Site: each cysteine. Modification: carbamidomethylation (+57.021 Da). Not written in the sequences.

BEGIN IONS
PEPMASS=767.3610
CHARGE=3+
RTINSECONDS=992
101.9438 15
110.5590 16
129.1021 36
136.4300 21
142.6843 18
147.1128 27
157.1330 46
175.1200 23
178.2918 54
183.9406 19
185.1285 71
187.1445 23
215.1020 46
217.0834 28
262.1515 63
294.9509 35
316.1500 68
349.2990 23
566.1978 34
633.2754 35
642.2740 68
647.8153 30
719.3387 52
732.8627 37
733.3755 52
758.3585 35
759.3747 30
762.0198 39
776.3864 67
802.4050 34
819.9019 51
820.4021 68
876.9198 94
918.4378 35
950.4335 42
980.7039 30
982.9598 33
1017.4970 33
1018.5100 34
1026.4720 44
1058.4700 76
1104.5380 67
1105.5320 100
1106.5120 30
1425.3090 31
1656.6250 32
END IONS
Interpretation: LASEM(ox)NSSAVSSTREELTESR
ID confidence: 0.99
Formula: C90H154N28O40S
Share of listed intensity explained: 41%
Bonds covered: 10 of 20
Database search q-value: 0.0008
Residues the ladder does not order: L1-A2, S3-E4, A9-V10, S11-R14, E15-E19
Fragment annotation: 876.9198: y16^2+; 1058.4700: y19^2+; 185.1285: b2; 820.4021: y15^2+ 13C; 776.3864: y14^2+; 262.1515: y2; 719.3387: b14^2+; 819.9019: y15^2+; 157.1330: a2; 1026.4720: y19-CH4SO^2+; 950.4335: y17^2+; 732.8627: y13^2+; 918.4378: y17-CH4SO^2+; 647.8153: y11^2+; 175.1200: y1

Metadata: In terms of species, the sample is from Xenopus laevis. Experimental condition: material: egg extract replicating chromatin; fraction: band 07. Cleavage enzyme: trypsin. Note that the instrument was Orbitrap Fusion Lumos.